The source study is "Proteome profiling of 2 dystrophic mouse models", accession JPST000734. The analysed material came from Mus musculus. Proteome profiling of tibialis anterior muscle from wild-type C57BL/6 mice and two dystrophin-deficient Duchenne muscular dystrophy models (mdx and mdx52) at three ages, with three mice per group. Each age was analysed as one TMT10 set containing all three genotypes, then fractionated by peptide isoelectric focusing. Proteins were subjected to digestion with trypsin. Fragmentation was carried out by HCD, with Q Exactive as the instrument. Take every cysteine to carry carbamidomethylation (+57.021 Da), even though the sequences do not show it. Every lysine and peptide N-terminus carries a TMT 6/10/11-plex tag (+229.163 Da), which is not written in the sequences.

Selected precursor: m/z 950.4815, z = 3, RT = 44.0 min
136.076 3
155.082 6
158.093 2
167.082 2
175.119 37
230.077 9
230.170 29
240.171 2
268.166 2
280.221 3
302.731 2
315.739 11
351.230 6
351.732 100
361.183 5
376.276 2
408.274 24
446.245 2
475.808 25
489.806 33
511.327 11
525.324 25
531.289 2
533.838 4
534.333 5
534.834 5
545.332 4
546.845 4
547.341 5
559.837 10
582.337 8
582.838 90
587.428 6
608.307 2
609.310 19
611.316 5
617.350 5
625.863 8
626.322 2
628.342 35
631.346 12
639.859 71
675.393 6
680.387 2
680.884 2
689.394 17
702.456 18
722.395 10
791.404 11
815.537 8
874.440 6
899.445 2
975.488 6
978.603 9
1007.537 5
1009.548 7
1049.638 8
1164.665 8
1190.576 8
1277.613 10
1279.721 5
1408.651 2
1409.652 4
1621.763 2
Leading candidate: KDLYAN(+0.98)NVM(+15.99)SGGTTMYPGIADR (confidence 0.75); KDLYAN(+0.98)NVMSGGTTM(+15.99)YPGIADR (confidence 0.25)
These differ only in where the modification sits.
From protein: Actin, alpha skeletal muscle (Acta1, P68134)
Protein positions: 293-314
Fragment assignments, taking the likeliest candidate: 175.12 = y1, 361.18 = y3, 531.29 = y5, 628.34 = y6, 791.40 = y7, 587.43 = b1, 702.46 = b2, 351.73 = b2 2+, 815.54 = b3, 408.27 = b3 2+, 978.60 = b4, 489.81 = b4 2+, 1049.64 = b5, 525.32 = b5 2+, 1164.67 = b6, 582.84 = b6 2+, 639.86 = b7 2+, 689.39 = b8 2+, 158.09 = y1-NH3, 611.32 = y6-NH3, 1408.65 = y14-CH4SO, 1621.76 = y16-CH4SO, 631.35 = b7-NH3 2+, 680.39 = b8-H2O 2+, 680.88 = b8-NH3 2+, 155.08 = int(PG), 230.08 = int(N(+0.98)N), 268.17 = int(PGI), 136.08 = imm(Y), 230.17 = tag ion